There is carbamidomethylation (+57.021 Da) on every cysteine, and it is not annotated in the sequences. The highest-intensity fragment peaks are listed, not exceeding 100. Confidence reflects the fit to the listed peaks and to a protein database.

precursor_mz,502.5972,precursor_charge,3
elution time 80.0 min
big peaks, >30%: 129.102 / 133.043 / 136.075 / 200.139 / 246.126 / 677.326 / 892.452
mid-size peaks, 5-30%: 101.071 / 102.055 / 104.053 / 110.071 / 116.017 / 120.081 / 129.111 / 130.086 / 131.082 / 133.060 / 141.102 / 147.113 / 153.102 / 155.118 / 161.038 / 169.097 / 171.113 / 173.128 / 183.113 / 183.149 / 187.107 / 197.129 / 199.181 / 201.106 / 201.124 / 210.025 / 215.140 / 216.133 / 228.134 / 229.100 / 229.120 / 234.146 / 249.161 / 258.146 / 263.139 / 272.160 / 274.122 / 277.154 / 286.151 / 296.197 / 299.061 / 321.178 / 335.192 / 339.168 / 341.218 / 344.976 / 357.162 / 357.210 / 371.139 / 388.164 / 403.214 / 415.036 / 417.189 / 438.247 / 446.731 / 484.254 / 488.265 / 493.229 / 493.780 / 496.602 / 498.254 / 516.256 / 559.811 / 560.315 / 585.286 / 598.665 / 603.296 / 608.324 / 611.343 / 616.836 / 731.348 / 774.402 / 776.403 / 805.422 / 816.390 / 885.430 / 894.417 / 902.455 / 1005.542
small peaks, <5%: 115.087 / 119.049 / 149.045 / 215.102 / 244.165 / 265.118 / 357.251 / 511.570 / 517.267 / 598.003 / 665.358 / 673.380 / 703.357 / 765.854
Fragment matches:
147.11 y(1)
234.15 y(2)
321.18 y(3)
677.33 y(6)
339.17 y(6)++
805.42 y(7)
403.21 y(7)++
892.45 y(8)
446.73 y(8)++
1005.54 y(9)
559.81 y(10)++
616.84 y(11)++
673.38 y(12)++
274.12 b(2)
388.16 b(3)
129.10 y(1)-H2O
130.09 y(1)-NH3
216.13 y(2)-H2O
608.32 y(11)-NH3++
371.14 b(3)-NH3
133.04 a(1)
246.13 a(2)
496.60 prec-H2O+++
341.22 internal-LNL
357.16 internal-PCV
560.32 y(10)++ isotope
Assignment: CLNLISKPCVSSK
P(correct): 99%
Alternative assignments: -
Mods: only the fixed ones; Elemental formula: C63H112N18O20S2; Theoretical neutral mass: 1504.7742 Da; Precursor mass error: -2.9 ppm; Explained intensity: 43%; Backbone bonds with an ion: 10 of 12; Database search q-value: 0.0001; Taxon: Homo sapiens; Precursor neutral mass: 1504.770 Da; Residues whose order the peaks leave open: P8-V10

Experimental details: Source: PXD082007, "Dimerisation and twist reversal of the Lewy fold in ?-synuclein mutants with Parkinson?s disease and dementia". The sample was sourced from Homo sapiens. Protease used: trypsin. Fragmentation was done with HCD.